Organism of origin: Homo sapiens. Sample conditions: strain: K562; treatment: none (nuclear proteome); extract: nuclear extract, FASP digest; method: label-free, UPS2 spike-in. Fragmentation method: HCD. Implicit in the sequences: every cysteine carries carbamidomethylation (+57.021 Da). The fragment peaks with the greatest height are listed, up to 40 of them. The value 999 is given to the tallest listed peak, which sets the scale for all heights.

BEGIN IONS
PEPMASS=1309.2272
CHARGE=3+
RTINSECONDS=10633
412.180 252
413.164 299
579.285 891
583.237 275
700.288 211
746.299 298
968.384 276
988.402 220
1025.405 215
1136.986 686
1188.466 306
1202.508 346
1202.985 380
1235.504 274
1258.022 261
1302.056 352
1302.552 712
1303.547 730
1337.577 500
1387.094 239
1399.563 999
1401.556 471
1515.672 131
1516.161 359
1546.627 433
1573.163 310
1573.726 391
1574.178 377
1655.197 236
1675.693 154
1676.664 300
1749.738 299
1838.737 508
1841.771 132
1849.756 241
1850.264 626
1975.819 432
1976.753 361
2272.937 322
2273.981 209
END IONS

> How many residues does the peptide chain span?
Length: 34 residues.

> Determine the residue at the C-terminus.
Arginine (R)

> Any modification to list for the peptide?
Nope.

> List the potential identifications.
QVSDSTYDEQVAAQMPTVHYEFPNGYNCDFGAER
Chance of being right: 0.99

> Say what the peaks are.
{"y12+": 1399.563, "y5+": 579.285, "precursor-NH3+++": 1303.547, "y22++ isotope": 1302.552, "y19++": 1136.986, "y32++ isotope": 1850.264, "y15+": 1838.737, "y23++": 1337.577, "y13+": 1546.627, "y16+": 1975.819, "y26++ isotope": 1516.161, "y22++": 1302.056, "y20++": 1202.508, "y19+": 2272.937, "y27++": 1573.163, "y10+": 1188.466, "b4-NH3+": 413.164, "y8+": 968.384, "b11-NH3+": 1235.504, "y21-NH3++": 1258.022, "b4-H2O+": 412.180, "y32++": 1849.756, "y24++": 1387.094, "y16++": 988.402, "b9+": 1025.405, "y12++": 700.288, "y14+": 1675.693, "y26++": 1515.672}

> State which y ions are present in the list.
y5, y8, y10, y12, y13, y14, y15, y16, y19, y20, y22, y23, y24, y26, y27 and y32.

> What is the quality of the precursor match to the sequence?
The calculated m/z is 1309.2283, so the error is -0.9 ppm.